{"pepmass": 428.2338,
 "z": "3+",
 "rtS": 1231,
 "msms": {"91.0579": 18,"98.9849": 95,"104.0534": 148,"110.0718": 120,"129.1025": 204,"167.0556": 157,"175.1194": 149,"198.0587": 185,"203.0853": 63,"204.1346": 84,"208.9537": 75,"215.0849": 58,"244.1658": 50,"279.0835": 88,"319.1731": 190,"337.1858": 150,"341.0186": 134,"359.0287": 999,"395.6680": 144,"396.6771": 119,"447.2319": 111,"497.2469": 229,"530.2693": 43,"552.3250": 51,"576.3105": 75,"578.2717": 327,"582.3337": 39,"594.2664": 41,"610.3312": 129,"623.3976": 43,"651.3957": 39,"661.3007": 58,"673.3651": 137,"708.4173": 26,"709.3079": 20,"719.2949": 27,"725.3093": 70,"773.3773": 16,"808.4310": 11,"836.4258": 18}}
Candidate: GRGPELPEKGSR
How sure: 99%
PTMs: none | Elemental formula: C53H91N19O18 | Calculated mass: 1281.6789 Da | Matched intensity: 24% | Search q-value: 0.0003 | Species: Mus musculus | Neutral mass: 1281.680 Da
Matched peaks:
m/z 175.12: y1
m/z 319.17: y3
m/z 337.19: y6²⁺
m/z 497.25: b5
m/z 576.31: y5
m/z 582.33: a6
m/z 610.33: b6
m/z 673.37: y6
m/z 808.43: a8
m/z 836.43: b8

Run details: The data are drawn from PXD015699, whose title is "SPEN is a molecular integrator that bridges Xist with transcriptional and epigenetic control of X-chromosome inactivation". The sample derives from Mus musculus. Peptides were produced with trypsin as the protease. Instrument used: Q Exactive HF-X. Fragmentation used: HCD.